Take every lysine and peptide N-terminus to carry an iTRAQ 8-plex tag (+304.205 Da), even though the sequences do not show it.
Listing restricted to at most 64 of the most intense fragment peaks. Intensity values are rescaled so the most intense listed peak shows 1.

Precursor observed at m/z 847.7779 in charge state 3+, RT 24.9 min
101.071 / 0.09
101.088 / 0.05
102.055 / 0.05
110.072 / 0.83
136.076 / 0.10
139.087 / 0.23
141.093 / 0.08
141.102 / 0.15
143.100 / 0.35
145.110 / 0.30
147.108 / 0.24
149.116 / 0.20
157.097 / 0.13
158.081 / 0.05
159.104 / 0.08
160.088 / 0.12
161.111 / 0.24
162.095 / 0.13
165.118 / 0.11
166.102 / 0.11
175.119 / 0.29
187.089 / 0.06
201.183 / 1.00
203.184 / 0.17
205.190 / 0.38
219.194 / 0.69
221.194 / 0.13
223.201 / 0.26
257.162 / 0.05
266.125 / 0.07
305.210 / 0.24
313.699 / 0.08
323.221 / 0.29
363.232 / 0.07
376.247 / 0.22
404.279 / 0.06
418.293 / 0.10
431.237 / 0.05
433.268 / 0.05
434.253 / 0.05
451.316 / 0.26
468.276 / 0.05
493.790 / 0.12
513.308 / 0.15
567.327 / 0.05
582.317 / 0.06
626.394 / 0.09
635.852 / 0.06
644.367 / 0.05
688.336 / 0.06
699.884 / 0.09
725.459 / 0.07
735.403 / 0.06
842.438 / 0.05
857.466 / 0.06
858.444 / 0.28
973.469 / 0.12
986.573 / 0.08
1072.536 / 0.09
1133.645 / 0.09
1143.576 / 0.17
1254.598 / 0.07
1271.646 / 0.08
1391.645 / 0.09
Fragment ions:
y_1 +R	175.12
y_3 +QQ	431.24
y_5 +QE	688.34
y_7 +GI	858.44
y_8 +D	973.47
y_9 +V	1072.54
y_10 +A	1143.58
y_11 +Q	1271.65
b_1 +A	376.25
b_2 +H	513.31
b_2^2+	257.16
b_3 +I	626.39
b_3^2+	313.70
b_4 +V	725.46
b_4^2+	363.23
b_6 +FN	986.57
b_6^2+	493.79
b_7 +F	1133.65
b_7^2+	567.33
b_8^2+ +H	635.85
b_9^2+ +Q	699.88
b_10^2+ +A	735.40
y_11-NH3	1254.60
imm. Q	101.07
imm. E	102.06
imm. H	110.07
whole tag	305.21
Interpretation: AHIVFNFHQAVDGIQEQQR (confidence 0.99)
Modifications: only the fixed ones
Elemental formula: C106[13C]7H173N34[15N]O32
Theoretical neutral mass: 2540.3191 Da
Error: -2.8 ppm
From protein: Adenylosuccinate synthetase (A0A3Q1G2L4)
Position in protein: 150-168

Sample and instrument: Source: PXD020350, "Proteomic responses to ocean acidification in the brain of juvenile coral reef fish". Source organism: Acanthochromis polyacanthus. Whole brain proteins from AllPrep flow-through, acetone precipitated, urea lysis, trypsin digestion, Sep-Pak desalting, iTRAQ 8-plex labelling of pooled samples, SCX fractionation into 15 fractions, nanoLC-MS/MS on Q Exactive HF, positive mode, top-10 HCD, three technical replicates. Recorded for this sample: material: whole brain; time: juvenile, 5 weeks old; extract: protein, tryptic peptides, SCX fractionated; mixed channels: control and elevated CO2 (short-term, long-term, inter-generational) for sensitive and tolerant parental phenotypes. Proteolysis was carried out with trypsin. MS used: Q Exactive HF.